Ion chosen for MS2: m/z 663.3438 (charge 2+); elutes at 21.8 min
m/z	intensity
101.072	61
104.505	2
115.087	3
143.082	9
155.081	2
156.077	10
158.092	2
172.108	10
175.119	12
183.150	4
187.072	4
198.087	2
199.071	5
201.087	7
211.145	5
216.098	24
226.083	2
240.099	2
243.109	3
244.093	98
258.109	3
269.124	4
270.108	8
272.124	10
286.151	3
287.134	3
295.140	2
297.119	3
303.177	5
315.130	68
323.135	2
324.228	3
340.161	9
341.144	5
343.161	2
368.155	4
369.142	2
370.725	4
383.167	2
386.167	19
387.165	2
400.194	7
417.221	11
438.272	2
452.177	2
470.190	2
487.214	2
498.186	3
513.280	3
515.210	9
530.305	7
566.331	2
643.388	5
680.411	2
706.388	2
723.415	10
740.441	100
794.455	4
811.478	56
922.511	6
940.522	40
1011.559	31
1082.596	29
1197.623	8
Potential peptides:
1. (cam)-ADAAEAPLLNQR [80%]
Fragment matches: y1 at 175.119, y2 at 303.177, y3 at 417.221, y4 at 530.305, y5 at 643.388, y6 at 740.441, y6++ at 370.725, y7 at 811.478, y8 at 940.522, y9 at 1011.559, y10 at 1082.596, y11 at 1197.623, b2 at 244.093, b3 at 315.130, b4 at 386.167, b5 at 515.210, y1-NH3 at 158.092, y2-NH3 at 286.151, y3-NH3 at 400.194, y4-NH3 at 513.280, y6-NH3 at 723.415, y7-NH3 at 794.455, y8-H2O at 922.511, b2-H2O at 226.083, b3-H2O at 297.119, b4-H2O at 368.155, a1 at 101.072, a2 at 216.098, a3 at 287.134, a5 at 487.214, int. AA-CO at 115.087, int. AA at 143.082, int. PL-CO at 183.150, int. DA at 187.072, int. AE at 201.087, int. PL at 211.145, int. NQ at 243.109, int. DAA at 258.109, int. AAE at 272.124, int. PLL at 324.228, int. AAEA at 343.161, int. PLLN at 438.272, int. PLLNQ at 566.331

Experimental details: Origin (species): Methylomonas sp. Recorded for this sample: strain: DH-1; material: cells; medium: nitrate mineral salts medium with 20% methane. Protein digestion was performed with trypsin. Instrument and fragmentation method: Q Exactive Plus, HCD.